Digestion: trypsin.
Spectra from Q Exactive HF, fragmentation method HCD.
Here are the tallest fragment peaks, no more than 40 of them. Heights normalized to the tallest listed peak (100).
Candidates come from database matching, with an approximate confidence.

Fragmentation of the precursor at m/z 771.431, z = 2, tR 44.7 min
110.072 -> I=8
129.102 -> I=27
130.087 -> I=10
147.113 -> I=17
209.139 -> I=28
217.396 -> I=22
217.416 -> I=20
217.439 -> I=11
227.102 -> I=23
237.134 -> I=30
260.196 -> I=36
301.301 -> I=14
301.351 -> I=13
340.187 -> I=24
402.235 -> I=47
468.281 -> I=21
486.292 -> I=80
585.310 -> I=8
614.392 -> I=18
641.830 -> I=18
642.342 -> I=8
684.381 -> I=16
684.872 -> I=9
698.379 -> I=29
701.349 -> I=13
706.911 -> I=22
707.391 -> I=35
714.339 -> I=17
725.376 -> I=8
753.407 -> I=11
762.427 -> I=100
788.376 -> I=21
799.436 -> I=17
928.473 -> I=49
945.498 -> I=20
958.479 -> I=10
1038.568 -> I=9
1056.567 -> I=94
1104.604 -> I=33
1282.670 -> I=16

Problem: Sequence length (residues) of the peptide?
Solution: The peptide has 13 residues.

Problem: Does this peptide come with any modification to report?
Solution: No modification to report.

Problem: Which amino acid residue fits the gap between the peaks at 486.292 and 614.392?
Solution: The gap comes to 128.100. The residue that fits is lysine (K), residue mass 128.095.

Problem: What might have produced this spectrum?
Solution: EGRELTLEKPELK
Confidence: 0.99

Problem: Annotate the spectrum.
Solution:
129.102  y1-H2O
130.087  y1-NH3
147.113  y1
227.102  internal-PE
260.196  y2
340.187  internal-PEL
468.281  y4-H2O
486.292  y4
585.310  b5
614.392  y5
641.830  b11 2+
698.379  b12 2+
706.911  y12 2+
762.427  prec-H2O 2+
799.436  b7
928.473  b8
1038.568  b9-H2O
1056.567  b9
1282.670  b11

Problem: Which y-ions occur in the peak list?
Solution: y1, y2, y4, y5 and y12.

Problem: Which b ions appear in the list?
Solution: b5, b7, b8, b9, b11 and b12.

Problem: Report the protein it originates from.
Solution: Spectrin beta chain (Sptbn2, Q68FG2), residues 1339 to 1351.

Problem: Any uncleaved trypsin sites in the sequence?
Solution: Count: 1. Location: after R3.